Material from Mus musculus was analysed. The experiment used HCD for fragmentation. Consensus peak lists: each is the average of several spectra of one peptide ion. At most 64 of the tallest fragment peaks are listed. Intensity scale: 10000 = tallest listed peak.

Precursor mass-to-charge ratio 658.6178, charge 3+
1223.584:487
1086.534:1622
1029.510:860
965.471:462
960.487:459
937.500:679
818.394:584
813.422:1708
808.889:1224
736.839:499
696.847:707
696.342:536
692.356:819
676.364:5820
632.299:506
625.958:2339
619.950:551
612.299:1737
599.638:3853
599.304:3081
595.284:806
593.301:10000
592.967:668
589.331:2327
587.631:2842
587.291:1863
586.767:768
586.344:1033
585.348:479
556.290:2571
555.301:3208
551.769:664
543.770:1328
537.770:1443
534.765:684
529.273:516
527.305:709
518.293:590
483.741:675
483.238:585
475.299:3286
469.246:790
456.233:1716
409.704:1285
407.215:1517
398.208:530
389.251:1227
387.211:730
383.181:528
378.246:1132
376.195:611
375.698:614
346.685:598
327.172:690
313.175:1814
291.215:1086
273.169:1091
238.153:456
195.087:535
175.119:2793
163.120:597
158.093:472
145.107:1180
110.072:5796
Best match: [iTRAQ4plex]-QNS[Phospho]VHGS[Phospho]FHSAETLR
How sure: confident
Matched intensity: 44%
Protein match: BMP-2-inducible protein kinase (Bmp2k, Q91Z96)
Position in protein: 1085-1099
Organism: Mus musculus
Stretches of unproven order: S3-S7, T13-L14
Assignments: 110.072: imm(H) | 145.107: whole tag | 158.093: y1-NH3 | 175.119: y1 | 195.087: internal-HG | 273.169: b1 | 346.685: b5-H3PO4++ | 387.211: b2 | 389.251: y3 | 398.208: y7-H2O++ | 407.215: y7++ | 456.233: b3-H3PO4 | 518.293: y4 | 543.770: y10-H3PO4++ | 555.301: b4-H3PO4 | 589.331: y5 | 612.299: y11-H3PO4++ | 625.958: precursor-H3PO4+++ | 676.364: y6 | 692.356: b5-H3PO4 | 813.422: y7 | 960.487: y8 | 1029.510: y9-H3PO4 | 1086.534: y10-H3PO4 | 1223.584: y11-H3PO4